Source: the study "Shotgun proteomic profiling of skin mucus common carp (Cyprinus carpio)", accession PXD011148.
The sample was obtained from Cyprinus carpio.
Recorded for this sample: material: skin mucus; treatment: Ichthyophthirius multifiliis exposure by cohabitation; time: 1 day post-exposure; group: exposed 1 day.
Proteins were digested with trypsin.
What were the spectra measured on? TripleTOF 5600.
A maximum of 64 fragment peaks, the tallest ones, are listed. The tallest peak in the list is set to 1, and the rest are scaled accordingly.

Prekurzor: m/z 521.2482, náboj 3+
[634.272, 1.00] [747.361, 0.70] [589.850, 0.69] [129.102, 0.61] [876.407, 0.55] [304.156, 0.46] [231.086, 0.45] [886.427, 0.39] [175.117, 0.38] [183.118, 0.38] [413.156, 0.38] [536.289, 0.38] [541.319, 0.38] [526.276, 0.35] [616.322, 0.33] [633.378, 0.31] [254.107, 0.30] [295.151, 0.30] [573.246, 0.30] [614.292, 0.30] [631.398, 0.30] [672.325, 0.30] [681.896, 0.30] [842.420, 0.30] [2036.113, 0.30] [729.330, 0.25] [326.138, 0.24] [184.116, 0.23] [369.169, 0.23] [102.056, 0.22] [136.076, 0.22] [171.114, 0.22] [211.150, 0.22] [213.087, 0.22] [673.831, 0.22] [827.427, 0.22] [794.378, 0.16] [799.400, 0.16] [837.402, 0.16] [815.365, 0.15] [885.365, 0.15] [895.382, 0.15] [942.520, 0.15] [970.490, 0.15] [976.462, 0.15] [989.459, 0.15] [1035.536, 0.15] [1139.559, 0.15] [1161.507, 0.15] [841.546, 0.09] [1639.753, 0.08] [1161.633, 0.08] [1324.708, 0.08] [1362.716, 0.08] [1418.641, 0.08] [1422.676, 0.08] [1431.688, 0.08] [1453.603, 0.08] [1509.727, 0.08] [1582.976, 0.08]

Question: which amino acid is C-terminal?
Arginine [R].

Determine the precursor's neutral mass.
The neutral mass is 1560.723 Da, from (m/z − 1.00728) × 3.

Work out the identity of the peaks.
y1 +R (175.117), y2 +E (304.156), y5 +SNE (634.272), y6 +L (747.361), y7 +E (876.407), y10 +GDI (1161.507), b2 +AV (171.114), b6 (573.246), b8 +IE (815.365), y6-H2O (729.330)

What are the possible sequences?
AVTEGDIELSNEER
Est. probability: 0.99
Runners-up: n/a

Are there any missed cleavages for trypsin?
Zero.